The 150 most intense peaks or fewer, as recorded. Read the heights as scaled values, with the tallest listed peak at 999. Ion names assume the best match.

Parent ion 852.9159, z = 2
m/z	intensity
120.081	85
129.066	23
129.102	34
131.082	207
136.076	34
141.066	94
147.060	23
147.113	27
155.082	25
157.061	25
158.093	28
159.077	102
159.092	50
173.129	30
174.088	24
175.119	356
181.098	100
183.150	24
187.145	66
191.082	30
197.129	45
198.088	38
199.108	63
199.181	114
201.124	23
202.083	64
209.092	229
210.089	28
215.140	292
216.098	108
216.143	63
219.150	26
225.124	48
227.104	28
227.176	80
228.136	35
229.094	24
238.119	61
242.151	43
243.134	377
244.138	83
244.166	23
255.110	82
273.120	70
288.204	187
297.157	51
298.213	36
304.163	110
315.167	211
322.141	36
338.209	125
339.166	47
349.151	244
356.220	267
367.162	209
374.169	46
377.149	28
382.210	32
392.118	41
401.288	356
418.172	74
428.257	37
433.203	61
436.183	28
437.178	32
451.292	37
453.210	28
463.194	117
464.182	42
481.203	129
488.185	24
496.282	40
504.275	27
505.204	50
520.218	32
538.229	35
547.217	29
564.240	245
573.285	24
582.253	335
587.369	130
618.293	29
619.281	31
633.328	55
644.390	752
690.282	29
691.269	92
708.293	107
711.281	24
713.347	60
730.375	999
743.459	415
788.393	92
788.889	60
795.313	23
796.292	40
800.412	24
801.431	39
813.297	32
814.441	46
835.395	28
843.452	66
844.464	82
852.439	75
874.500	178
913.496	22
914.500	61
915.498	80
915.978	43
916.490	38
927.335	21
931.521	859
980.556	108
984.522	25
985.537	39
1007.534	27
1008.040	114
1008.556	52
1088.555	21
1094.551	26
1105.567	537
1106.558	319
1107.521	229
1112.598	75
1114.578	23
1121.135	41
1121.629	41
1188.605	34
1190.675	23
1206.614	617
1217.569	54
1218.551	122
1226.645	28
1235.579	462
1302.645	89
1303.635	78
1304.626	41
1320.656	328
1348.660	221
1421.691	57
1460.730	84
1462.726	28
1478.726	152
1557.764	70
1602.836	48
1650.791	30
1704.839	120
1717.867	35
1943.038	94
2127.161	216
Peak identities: 175.119 y1; 288.204 y2; 401.288 y3; 587.369 y4; 644.390 y5; 743.459 y6; 874.500 y7; 931.521 y8; 1105.567 y9; 1206.614 y10; 1320.656 y11; 1478.726 y13; 788.393 y14^2; 227.104 b2; 158.093 y1-NH3; 914.500 y8-NH3; 1188.605 y10-H2O; 1302.645 y11-H2O; 1557.764 y14-H2O; 209.092 b2-H2O; 367.162 b4-H2O; 481.203 b5-H2O; 582.253 b6-H2O; 199.108 a2; 131.082 int GT-CO; 141.066 int GT-H2O; 155.082 int PG; 159.077 int GT; 198.088 int TN-H2O; 199.181 int LI-CO; 216.098 int TN; 227.176 int LI; 255.110 int GTN-H2O; 273.120 int GTN; 374.169 int GTNT; 159.092 immonium W; 788.889 y14^2+i
Candidates, best first:
1) EPGTNTC(+71.04)GMVGWLIR (90%)
Modifications: propionamide on C7
Chemical formula: C73H117N21O22S2
Calculated mass: 1703.8123 Da
Protein: Biotin carboxylase (SMACR_09567, A0A8S8ZG96)
Position in protein: 1584-1598
Species: Sordaria macrospora
Neutral mass: 1703.817 Da
Order not fixed by the main ion series: G3-T4

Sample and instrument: The sample analysed here came from Sordaria macrospora. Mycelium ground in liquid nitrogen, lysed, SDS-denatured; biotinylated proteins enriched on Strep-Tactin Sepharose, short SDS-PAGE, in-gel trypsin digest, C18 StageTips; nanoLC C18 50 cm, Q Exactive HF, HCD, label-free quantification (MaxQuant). The sample: material: mycelium; medium: Sordaria Westergaard's medium with 50 nM biotin and 40 mg/L arginine; time: 4 days growth; treatment: biotin boost 10 µM, 30 min; extract: biotin affinity purification (Strep-Tactin). The protease used was trypsin. Recorded on Q Exactive HF. Where isotope peaks gave a fragment's charge, it was converted to its singly charged m/z.